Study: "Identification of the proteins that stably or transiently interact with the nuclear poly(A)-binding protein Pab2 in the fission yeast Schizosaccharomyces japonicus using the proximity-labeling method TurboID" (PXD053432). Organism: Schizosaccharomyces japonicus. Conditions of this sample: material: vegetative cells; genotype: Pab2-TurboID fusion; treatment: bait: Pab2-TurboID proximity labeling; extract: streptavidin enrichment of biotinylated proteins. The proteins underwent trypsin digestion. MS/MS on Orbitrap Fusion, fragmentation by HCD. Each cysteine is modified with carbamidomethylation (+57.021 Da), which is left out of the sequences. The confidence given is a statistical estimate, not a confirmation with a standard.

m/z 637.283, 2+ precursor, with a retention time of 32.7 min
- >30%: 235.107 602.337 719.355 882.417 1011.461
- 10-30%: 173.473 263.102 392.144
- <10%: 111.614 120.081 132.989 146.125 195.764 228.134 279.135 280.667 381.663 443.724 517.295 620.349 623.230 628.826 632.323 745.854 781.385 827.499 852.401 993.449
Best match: DFEYSDEQLK [99%]
Modifications: none; Chemical formula: C56H80N12O22; Theoretical neutral mass: 1272.5510 Da; Cleavages seen: 5 of 9; Organism: Schizosaccharomyces japonicus; Neutral mass: 1272.551 Da; Residues whose order the peaks leave open: D1-F2, E7-K10
Ions assigned:
235.107 a2
882.417 y7
719.355 y6
1011.461 y8
263.102 b2
392.144 b3
517.295 y4
993.449 y8-H2O
632.323 y5
120.081 immonium F